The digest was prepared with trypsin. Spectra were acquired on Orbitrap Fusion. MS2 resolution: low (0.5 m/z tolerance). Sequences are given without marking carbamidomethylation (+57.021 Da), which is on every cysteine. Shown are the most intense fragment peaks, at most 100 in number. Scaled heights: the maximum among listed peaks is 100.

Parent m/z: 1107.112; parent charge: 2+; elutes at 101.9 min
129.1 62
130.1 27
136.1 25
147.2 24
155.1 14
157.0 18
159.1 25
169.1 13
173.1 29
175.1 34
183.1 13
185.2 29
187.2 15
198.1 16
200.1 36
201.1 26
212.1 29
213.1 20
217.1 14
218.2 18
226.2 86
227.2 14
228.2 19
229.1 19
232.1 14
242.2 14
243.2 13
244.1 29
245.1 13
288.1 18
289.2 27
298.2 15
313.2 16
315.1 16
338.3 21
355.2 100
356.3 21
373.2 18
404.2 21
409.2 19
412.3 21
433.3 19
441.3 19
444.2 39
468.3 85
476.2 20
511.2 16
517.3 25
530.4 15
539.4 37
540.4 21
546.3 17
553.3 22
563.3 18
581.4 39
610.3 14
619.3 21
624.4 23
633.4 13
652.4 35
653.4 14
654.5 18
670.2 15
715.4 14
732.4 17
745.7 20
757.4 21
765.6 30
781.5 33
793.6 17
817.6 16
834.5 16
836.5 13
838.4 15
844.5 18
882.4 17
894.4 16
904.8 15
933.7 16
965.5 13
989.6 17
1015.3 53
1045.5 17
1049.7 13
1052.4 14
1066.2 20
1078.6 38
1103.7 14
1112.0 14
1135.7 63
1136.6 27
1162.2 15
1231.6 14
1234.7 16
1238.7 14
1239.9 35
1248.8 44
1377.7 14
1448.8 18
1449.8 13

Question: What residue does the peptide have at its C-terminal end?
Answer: The residue is lysine (K).

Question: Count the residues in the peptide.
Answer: Peptide length = 21 residues.

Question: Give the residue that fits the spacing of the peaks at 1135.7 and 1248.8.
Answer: The gap amounts to 113.1; the matching residue is leucine or isoleucine (L/I) at residue mass 113.1.

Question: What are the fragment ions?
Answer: 129.1 [y1-H2O+] | 147.2 [y1+] | 157.0 [a2+] | 185.2 [b2+] | 200.1 [y2-H2O+] | 218.2 [y2+] | 289.2 [y3+] | 404.2 [y4+] | 517.3 [y5+] | 539.4 [b5+] | 624.4 [a6+] | 652.4 [b6+] | 653.4 [b6+ isotope] | 765.6 [b7+] | 781.5 [y15++] | 836.5 [b8+] | 844.5 [y8+] | 965.5 [b9+] | 1015.3 [y19++] | 1078.6 [y10+] | 1135.7 [y11+] | 1136.6 [y11+ isotope] | 1248.8 [y12+] | 1377.7 [y13+] | 1448.8 [y14+] | 1449.8 [y14+ isotope]

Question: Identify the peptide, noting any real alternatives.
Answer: LAPQELLAELGPHVEVIDAAK, 99%

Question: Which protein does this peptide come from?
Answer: Multifunctional enzyme siroheme synthase Cysg (cysG, I7G8X9), residues 198 to 218.

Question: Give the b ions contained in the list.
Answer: b2, b5, b6, b7, b8 and b9.

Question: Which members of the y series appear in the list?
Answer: y1, y2, y3, y4, y5, y8, y10, y11, y12, y13, y14, y15 and y19.

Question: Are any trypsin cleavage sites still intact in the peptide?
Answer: There are none.